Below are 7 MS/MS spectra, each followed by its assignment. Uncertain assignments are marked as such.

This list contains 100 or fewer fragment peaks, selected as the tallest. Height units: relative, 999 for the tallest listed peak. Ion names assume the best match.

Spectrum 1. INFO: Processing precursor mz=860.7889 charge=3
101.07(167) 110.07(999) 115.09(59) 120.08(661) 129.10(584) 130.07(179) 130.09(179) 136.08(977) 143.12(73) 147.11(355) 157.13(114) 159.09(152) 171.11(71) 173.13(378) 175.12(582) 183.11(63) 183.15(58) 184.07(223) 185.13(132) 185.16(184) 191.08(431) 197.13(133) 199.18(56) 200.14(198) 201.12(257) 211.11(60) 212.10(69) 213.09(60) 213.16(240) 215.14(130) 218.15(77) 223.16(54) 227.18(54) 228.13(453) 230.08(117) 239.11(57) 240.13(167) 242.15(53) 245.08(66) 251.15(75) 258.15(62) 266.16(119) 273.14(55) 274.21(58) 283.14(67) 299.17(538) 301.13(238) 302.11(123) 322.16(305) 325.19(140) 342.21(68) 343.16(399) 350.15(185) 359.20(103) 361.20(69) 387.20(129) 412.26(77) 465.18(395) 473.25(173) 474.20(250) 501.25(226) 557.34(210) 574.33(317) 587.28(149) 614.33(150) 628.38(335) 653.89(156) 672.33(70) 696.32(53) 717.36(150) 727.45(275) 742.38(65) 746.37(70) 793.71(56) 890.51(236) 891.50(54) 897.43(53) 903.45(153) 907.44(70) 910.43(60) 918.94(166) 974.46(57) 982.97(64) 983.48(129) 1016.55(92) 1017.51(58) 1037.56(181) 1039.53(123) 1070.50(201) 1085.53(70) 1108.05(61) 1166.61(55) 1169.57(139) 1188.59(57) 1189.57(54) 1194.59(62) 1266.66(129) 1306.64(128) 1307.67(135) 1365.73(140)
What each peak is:
y1+ +R: 175.12
y5+: 557.34
y6+ +A: 628.38
y7+ +V: 727.45
y8+ +Y: 890.51
y9+ +F: 1037.56
y11+ +TQ: 1266.66
y12+ +V: 1365.73
b2+ +YW: 350.15
b3+ +D: 465.18
y3-NH3+: 342.21
b20-NH3++: 1194.59
a2+: 322.16
Imm-Q: 101.07
Imm-H: 110.07
Imm-F: 120.08
Imm-Y: 136.08
Imm-W: 159.09
ID: YWDIIEEHKVTQFYVAPTALR as its M+1 isotope (prob. 0.99)
Taxon: Neurospora crassa
Precursor neutral mass: 2579.345 Da (M+1 peak)

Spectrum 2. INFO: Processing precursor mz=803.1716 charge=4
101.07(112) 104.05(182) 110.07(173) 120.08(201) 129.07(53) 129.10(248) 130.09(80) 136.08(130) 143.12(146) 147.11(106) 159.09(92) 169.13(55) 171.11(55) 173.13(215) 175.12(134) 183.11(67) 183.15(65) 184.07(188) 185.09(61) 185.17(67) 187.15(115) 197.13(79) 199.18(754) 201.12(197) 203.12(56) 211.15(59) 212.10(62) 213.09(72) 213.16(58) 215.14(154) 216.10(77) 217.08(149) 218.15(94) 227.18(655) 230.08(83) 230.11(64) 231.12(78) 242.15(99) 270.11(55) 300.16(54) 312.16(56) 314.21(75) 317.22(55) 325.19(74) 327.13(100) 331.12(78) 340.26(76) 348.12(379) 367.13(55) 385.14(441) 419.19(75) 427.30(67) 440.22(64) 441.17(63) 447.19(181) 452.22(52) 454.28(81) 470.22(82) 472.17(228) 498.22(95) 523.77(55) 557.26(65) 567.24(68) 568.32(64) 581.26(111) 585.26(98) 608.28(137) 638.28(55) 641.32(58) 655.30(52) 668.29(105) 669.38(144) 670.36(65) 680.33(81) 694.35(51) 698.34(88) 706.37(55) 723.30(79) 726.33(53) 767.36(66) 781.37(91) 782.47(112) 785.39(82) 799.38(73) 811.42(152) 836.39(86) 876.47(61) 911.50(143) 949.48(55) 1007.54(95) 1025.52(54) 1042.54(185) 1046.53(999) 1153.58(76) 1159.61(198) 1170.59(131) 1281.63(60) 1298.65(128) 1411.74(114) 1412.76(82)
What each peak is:
y1+ +K: 147.11
y2+ +A: 218.15
y3+ +V: 317.22
y4+ +H: 454.28
y5+ +N: 568.32
y6+ +T: 669.38
y8+ +EI: 911.50
y9+ +M: 1042.54
y10+ +Q: 1170.59
y11+ +Q: 1298.65
y12+ +L: 1411.74
y12++: 706.37
b2+ +IL: 227.18
b3+ +I: 340.26
b4+ +S: 427.30
b8+: 811.42
y1-H2O+: 129.10
y1-NH3+: 130.09
y2-NH3+: 201.12
y9-NH3+: 1025.52
y10-NH3+: 1153.58
y11-NH3+: 1281.63
y11-NH3++: 641.32
b10-H2O+: 1007.54
a2+: 199.18
int(GAT-H2O): 212.10
int(GAT): 230.11
int(PDG): 270.11
int(LIS): 314.21
int(PDGD): 385.14
int(PDGDI): 498.22
Imm-Q: 101.07
Imm-M: 104.05
Imm-H: 110.07
ID: ILISPDGDITVTNDGATILQQMEITNHVAK as its M+2 isotope (prob. 0.95)
Taxon: Neurospora crassa
Precursor neutral mass: 3208.657 Da (M+2 peak)

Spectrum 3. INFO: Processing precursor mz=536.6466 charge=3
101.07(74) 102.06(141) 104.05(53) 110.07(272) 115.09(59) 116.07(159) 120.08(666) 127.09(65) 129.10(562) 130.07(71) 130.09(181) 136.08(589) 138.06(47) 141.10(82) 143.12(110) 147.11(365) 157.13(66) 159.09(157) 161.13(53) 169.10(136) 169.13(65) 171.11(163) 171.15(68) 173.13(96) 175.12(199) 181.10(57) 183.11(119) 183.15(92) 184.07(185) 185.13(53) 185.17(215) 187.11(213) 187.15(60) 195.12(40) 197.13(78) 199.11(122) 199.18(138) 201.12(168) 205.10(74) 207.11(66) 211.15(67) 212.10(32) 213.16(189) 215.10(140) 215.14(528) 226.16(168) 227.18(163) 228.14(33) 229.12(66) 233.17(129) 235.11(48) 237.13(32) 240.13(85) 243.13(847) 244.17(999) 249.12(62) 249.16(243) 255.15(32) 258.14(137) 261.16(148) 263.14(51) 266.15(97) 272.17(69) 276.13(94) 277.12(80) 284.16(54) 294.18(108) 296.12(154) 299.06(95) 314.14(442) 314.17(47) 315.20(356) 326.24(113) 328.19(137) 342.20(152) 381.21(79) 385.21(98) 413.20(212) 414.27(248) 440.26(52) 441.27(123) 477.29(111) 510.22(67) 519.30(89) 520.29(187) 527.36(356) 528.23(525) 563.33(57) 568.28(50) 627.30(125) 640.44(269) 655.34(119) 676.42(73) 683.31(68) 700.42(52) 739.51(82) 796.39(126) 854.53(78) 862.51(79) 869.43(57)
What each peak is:
y1+ +K: 147.11
y2+ +P: 244.17
y3+ +A: 315.20
y4+ +V: 414.27
y5+ +L: 527.36
y6+ +I: 640.44
y7+ +V: 739.51
y8+ +D: 854.53
b2+ +VE[Methyl]: 243.13
b3+ +V: 342.20
b6+ +PTD: 655.34
b8+ +VD: 869.43
y1-H2O+: 129.10
y1-NH3+: 130.09
y2-H2O+: 226.16
a2+: 215.14
int(PTD-H2O): 296.12
int(PTD): 314.14
int(VDV): 314.17
int(VIL): 326.24
int(DVI): 328.19
int(VPTD): 413.20
int(DVIL): 441.27
int(PTDVD): 528.23
ID: VE[Methyl]VPTDVDVILVAPK (prob. 0.85)
Taxon: Neurospora crassa
Precursor neutral mass: 1606.918 Da

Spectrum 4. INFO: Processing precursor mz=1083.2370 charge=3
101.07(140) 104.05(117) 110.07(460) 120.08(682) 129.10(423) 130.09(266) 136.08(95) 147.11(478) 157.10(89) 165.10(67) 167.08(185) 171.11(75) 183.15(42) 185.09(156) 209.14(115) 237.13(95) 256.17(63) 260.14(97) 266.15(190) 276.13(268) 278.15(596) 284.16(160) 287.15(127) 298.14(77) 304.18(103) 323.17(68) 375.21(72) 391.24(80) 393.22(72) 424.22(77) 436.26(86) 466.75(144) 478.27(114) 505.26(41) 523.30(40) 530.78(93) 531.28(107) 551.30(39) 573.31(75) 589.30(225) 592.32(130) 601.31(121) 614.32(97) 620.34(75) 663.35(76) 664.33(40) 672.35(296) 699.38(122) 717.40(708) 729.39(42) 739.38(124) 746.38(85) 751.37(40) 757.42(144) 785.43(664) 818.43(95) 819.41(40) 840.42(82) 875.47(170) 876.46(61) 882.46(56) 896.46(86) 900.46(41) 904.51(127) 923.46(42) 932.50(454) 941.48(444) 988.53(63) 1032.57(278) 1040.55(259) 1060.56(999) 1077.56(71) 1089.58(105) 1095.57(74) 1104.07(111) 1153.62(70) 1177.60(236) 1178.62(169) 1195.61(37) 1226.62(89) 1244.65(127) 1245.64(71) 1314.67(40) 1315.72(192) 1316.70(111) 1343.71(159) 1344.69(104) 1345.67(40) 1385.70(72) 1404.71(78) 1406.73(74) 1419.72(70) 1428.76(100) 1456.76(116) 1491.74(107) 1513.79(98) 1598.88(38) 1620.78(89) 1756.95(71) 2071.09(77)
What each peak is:
y1+ +K: 147.11
y2+ +M: 278.15
y3+ +I: 391.24
y4+ +S: 478.27
y5+ +N: 592.32
y6+ +F: 739.38
y7+ +T: 840.42
y8+ +T: 941.48
y9+ +V: 1040.55
y10+ +H: 1177.60
y10++: 589.30
y13+ +GGI: 1404.71
y14+ +S: 1491.74
y14++: 746.38
y15+ +E: 1620.78
b2+ +FR: 304.18
b3+ +A: 375.21
b5+ +PE: 601.31
b6+ +A: 672.35
b7+ +L: 785.43
b7++: 393.22
b8+ +F: 932.50
b8++: 466.75
b9+ +Q: 1060.56
b9++: 530.78
b11+ +PS: 1244.65
b12+ +V: 1343.71
b14+ +LG: 1513.79
b14++: 757.42
b21++: 1104.07
b22++ +V: 1153.62
b27++: 1428.76
y1-H2O+: 129.10
y1-NH3+: 130.09
y2-H2O+: 260.14
y8-H2O+: 923.46
b2-NH3+: 287.15
b11-H2O+: 1226.62
b11-NH3++: 614.32
b12-H2O++: 663.35
b21-NH3++: 1095.57
b23-NH3++: 1195.61
b24-H2O++: 1245.64
b27-H2O++: 1419.72
a8+: 904.51
a9+: 1032.57
a12+: 1315.72
int(PS-CO): 157.10
int(PS-H2O): 167.08
int(LG): 171.11
int(PS): 185.09
int(HV-CO): 209.14
int(HV): 237.13
int(PSV-H2O): 266.15
int(FQ): 276.13
int(PSV): 284.16
int(APE): 298.14
Imm-Q: 101.07
Imm-M: 104.05
Imm-H: 110.07
Imm-F: 120.08
b9++ isotope: 531.28
ID: FRAPEALFQPSVLGLESGGIHVTTFNSIMK as its M+1 isotope (prob. 0.99)
Taxon: Neurospora crassa
Precursor neutral mass: 3246.689 Da (M+1 peak)

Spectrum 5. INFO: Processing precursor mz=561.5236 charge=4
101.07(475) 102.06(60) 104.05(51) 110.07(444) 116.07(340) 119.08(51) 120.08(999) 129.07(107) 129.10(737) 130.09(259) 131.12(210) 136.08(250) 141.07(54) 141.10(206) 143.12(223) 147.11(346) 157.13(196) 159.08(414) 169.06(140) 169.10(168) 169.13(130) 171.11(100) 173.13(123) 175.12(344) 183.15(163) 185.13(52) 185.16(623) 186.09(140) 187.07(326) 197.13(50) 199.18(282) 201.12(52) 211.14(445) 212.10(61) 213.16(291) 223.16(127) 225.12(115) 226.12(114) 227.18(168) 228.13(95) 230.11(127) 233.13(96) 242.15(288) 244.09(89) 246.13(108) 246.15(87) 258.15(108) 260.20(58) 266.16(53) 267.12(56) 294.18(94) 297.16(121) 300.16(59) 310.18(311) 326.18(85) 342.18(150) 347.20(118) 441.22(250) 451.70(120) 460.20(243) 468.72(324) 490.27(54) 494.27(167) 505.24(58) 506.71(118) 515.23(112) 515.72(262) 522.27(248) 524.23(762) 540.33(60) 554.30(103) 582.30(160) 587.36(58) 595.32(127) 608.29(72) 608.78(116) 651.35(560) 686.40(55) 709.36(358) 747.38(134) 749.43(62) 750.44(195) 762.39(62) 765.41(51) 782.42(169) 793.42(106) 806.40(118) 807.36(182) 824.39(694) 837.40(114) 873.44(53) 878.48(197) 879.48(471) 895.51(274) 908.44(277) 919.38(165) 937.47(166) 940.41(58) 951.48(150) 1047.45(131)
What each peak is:
y1+ +K: 147.11
y2+ +Y: 310.18
y3+ +M: 441.22
y4+ +L: 554.30
y5+ +P: 651.35
y5++: 326.18
b2+ +KH: 266.16
b8++: 460.20
b9+ +Q: 1047.45
b9++: 524.23
b11++ +PA: 608.29
y1-H2O+: 129.10
y1-NH3+: 130.09
y6-NH3+: 762.39
b8-NH3++: 451.70
b9-H2O++: 515.23
b9-NH3++: 515.72
int(QPA): 297.16
int(PLM): 342.18
Imm-Q: 101.07
Imm-E: 102.06
Imm-M: 104.05
Imm-H: 110.07
Imm-F: 120.08
Imm-Y: 136.08
ID: KHGHNETDQPAFTQPLMYK as its M+1 isotope (prob. 0.98)
Taxon: Neurospora crassa
Precursor neutral mass: 2242.065 Da (M+1 peak)

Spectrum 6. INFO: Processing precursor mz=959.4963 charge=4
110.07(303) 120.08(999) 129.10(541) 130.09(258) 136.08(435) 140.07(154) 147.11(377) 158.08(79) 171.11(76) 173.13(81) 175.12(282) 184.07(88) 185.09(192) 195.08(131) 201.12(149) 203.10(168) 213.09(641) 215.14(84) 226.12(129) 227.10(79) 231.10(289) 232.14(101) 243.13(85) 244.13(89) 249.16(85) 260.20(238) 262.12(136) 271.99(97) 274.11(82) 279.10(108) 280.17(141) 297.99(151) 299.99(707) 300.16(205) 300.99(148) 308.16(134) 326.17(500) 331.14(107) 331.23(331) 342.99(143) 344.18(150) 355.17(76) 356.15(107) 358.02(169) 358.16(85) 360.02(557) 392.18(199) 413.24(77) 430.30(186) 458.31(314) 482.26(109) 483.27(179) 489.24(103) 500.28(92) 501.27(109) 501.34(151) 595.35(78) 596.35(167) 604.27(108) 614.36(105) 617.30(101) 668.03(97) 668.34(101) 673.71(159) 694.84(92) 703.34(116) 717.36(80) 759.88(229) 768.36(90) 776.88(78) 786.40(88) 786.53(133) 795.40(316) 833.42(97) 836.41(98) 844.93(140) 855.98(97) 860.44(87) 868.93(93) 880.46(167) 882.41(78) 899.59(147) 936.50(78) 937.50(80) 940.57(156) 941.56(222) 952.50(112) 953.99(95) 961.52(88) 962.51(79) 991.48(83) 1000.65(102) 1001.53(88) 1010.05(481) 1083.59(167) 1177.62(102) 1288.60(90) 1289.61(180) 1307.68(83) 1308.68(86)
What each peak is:
y1+ +K: 147.11
y2+ +L: 260.20
y3+ +A: 331.23
y4+ +V: 430.30
y5+ +A: 501.34
y9+: 899.59
y10+ +T: 1000.65
y19++: 961.52
y20++ +P: 1010.05
y20+++: 673.71
y21++ +F: 1083.59
y25++: 1307.68
y27+++ +KI: 952.50
b2+ +ET: 231.10
b3+ +L: 344.18
y1-H2O+: 129.10
y1-NH3+: 130.09
y17-NH3++: 855.98
y20-NH3++: 1001.53
b2-H2O+: 213.09
b3-H2O+: 326.17
b4-H2O+: 489.24
b5-H2O+: 604.27
a2+: 203.10
int(DLE): 358.16
int(LYD): 392.18
Imm-H: 110.07
Imm-F: 120.08
Imm-Y: 136.08
ID: ETLYDLEDKIN[Deamidated]FSVFPGHQGGPHNHTITALAVALK as its M+1 isotope (prob. 0.55); ETLYDLEDKINFSVFPGHQGGPHNHTITALAVALK as its M+2 isotope (prob. 0.35)
Taxon: Neurospora crassa
Precursor neutral mass: 3833.956 Da (M+1 peak)

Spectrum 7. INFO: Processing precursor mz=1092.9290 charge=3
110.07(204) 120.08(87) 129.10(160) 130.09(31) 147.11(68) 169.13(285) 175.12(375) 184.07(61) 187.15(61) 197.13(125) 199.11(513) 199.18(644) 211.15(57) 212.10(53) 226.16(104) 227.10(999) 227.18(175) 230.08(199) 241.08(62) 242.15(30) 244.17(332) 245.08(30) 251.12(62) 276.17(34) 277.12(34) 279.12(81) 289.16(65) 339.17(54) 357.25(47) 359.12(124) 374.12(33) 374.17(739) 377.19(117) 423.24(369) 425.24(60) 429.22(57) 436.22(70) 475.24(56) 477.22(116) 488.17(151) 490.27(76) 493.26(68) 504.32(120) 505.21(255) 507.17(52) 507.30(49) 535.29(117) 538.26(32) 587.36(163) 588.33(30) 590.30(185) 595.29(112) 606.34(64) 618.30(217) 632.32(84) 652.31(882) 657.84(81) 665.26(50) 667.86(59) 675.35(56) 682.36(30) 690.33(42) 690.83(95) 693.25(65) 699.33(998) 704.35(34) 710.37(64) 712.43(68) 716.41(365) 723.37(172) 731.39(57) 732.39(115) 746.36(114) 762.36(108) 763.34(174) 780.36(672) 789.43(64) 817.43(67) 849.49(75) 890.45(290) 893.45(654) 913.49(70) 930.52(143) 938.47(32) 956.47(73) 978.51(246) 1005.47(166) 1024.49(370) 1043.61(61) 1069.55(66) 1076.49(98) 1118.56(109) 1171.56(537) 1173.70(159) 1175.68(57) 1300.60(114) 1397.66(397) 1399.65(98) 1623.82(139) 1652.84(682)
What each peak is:
y1+ +K: 147.11
y2+ +P: 244.17
y3+ +L: 357.25
y6+ +QNL: 712.43
y7+ +H: 849.49
y7++: 425.24
b2+ +ND: 230.08
b3+ +E: 359.12
b4+ +E: 488.17
b8+: 956.47
b9+ +L: 1069.55
b9++: 535.29
b11++ +GH: 632.32
b13++ +VT: 732.39
y1-H2O+: 129.10
y1-NH3+: 130.09
y2-H2O+: 226.16
b8-H2O+: 938.47
b13-H2O++: 723.37
Imm-H: 110.07
ID: NDEELNKLLGHVTIAQGGVLPN[Deamidated]IHQNLLPK as its M+1 isotope (prob. 0.55); NDEELNKLLGHVTIAQGGVLPNIHQNLLPK as its M+2 isotope (prob. 0.15); NDEELNKLLGHVTIAQ[Deamidated]GGVLPNIHQNLLPK as its M+1 isotope (prob. 0.10)
Precursor neutral mass: 3275.765 Da (M+1 peak)

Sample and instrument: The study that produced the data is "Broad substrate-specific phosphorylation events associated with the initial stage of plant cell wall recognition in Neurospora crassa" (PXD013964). Sample organism: Neurospora crassa. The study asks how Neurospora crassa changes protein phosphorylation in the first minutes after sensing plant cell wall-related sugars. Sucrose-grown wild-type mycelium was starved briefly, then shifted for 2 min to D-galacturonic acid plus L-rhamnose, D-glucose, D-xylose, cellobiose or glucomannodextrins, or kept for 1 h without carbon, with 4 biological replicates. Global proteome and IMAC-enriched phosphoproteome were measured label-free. Experimental condition: strain: FGSC 2489; genotype: wild type; medium: Vogel's salts, pre-grown on 2% sucrose; treatment: cellobiose; dose: 0.5%; time: 2 minute. The digest was prepared with trypsin. Which instrument? Q Exactive.